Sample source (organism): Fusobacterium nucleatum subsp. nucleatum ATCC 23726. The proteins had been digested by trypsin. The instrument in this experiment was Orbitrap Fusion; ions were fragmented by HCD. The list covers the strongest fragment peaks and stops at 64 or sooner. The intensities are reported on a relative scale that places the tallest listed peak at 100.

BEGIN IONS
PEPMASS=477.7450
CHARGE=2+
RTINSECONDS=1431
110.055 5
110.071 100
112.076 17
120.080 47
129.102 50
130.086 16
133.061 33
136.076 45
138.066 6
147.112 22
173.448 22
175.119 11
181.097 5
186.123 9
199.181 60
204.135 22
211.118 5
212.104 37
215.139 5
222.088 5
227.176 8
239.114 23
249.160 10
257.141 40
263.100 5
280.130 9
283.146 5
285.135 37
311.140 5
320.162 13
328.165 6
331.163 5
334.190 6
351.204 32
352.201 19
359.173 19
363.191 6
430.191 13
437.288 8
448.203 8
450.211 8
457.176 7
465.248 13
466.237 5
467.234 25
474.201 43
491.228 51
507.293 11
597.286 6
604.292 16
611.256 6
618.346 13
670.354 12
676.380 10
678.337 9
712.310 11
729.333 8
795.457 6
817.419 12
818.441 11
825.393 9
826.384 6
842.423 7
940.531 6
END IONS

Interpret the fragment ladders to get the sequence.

The neutral mass of the precursor (m/z 477.7450, 2+) is 953.475 Da.

y fragments, read from the C-terminus, starting with one water and one proton (19.018):
y1 147.112: +128.094 = K
y2 204.135: +57.023 = G
y3 351.204: +147.069 = F
y 507.293: +156.089 = a gap consistent with R, or G + V
y 670.354: +163.061 = Y
y 817.419: +147.065 = F
Last y ion to whole peptide (MH+): 137.06 = H

We read the b series from the N-terminus, starting from a proton (1.007):
b2 285.135: +284.128 = a gap consistent with F + H
b3 448.203: +163.068 = Y
b 604.292: +156.089 = a gap consistent with R, or G + V
From the last b ion to the whole peptide (MH+, less water): 332.18 = an unresolved gap

These singly charged ions give only part of the sequence: HFY<gap 156.089>FGK.

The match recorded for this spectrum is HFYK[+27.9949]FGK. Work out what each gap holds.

K[+27.9949] weighs 156.090, for the gap of 156.089.
Calculated mass 953.476 Da; observed 953.475 Da.

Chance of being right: 90%
Assignments:
147.11,y1
204.14,y2
351.20,y3
507.29,y4
670.35,y5
817.42,y6
285.14,b2
448.20,b3
604.29,b4
129.10,y1-H2O
130.09,y1-NH3
186.12,y2-H2O
430.19,b3-H2O
257.14,a2
110.07,imm. H
120.08,imm. F
136.08,imm. Y